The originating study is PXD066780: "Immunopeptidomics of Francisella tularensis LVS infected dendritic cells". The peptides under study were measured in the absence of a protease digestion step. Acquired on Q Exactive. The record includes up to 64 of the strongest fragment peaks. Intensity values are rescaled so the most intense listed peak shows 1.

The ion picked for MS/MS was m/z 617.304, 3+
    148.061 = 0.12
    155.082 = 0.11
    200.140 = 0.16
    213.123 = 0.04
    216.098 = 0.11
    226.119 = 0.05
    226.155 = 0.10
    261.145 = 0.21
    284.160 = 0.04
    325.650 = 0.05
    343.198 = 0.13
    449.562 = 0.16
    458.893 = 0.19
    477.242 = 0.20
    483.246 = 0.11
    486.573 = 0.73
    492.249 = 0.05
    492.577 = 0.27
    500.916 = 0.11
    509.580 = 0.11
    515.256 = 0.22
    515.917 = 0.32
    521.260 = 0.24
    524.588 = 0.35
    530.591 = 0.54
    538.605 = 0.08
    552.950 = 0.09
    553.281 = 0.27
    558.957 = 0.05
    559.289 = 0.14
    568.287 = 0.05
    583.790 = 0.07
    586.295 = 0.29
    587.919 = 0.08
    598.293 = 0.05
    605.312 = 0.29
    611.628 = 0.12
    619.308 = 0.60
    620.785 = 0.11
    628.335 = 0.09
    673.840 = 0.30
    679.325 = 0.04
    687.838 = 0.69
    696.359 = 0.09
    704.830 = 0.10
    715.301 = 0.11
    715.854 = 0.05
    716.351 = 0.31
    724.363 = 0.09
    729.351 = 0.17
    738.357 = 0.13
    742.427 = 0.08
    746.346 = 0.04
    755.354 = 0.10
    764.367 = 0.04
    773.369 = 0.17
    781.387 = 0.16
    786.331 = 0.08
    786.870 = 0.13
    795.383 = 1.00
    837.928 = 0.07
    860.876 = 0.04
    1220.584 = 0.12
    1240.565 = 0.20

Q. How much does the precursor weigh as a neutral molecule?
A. That works out to 1848.890 Da: (m/z − 1.00728) × 3.

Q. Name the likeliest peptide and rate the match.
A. SNLRDNYRFAHTNIE
Conf.: very high

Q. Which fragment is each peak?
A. 148.061 y_1; 261.145 y_2; 568.287 b_5-H2O; 583.790 b_9²⁺; 586.295 b_5; 611.628 prec-NH3³⁺; 619.308 b_10²⁺; 679.325 b_11-NH3²⁺; 687.838 b_11²⁺; 729.351 b_12-H2O²⁺; 738.357 b_12²⁺; 786.870 b_13-NH3²⁺; 795.383 b_13²⁺; 1220.584 b_10-NH3

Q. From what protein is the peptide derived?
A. Protein disulfide-isomerase A3 (Pdia3, P27773, Mus musculus), residues 176 to 190.